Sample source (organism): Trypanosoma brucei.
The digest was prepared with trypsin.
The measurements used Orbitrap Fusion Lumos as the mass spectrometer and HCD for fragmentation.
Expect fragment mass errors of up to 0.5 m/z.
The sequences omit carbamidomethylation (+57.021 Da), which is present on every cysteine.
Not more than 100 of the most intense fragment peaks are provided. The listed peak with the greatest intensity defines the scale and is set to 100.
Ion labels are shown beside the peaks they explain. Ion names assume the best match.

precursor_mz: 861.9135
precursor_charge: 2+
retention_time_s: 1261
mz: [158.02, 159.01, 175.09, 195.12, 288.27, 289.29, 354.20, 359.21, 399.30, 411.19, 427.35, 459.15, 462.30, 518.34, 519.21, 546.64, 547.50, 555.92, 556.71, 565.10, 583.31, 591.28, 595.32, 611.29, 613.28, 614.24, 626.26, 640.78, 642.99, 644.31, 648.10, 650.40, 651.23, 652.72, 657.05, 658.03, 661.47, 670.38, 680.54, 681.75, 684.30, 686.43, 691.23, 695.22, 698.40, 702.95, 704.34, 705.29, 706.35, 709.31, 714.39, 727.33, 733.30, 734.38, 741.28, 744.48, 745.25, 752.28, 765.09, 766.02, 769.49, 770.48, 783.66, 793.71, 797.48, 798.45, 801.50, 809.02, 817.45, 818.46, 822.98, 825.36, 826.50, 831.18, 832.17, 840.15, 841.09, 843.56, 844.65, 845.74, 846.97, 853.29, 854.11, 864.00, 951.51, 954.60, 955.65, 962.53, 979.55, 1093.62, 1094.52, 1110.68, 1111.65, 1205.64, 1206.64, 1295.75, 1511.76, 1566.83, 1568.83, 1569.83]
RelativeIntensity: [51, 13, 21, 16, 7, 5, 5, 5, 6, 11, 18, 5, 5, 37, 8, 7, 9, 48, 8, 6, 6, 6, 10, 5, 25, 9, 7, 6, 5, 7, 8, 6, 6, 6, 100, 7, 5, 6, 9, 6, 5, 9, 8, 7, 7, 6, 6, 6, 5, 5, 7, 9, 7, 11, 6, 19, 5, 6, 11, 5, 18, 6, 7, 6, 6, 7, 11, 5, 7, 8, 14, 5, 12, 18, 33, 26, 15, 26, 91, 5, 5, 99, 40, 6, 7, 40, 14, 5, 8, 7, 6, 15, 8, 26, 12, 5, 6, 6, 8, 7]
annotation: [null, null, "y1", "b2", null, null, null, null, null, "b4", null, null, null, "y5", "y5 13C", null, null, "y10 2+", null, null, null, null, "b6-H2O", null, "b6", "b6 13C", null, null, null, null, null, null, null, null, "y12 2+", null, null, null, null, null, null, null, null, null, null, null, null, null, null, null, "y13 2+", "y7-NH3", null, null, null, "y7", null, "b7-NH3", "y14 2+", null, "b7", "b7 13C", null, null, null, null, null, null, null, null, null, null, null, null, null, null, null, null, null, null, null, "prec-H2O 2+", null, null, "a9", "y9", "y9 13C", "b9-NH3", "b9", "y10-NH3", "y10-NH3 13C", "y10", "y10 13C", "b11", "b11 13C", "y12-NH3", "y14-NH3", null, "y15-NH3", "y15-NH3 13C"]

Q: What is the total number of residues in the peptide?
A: The peptide has 16 residues.

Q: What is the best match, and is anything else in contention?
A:
1. HGTDSDRPLPEGQGTR - 99%

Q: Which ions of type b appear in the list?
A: b2, b4, b6, b7, b9 and b11.

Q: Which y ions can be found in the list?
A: y1, y5, y7, y9, y10, y12, y13 and y14.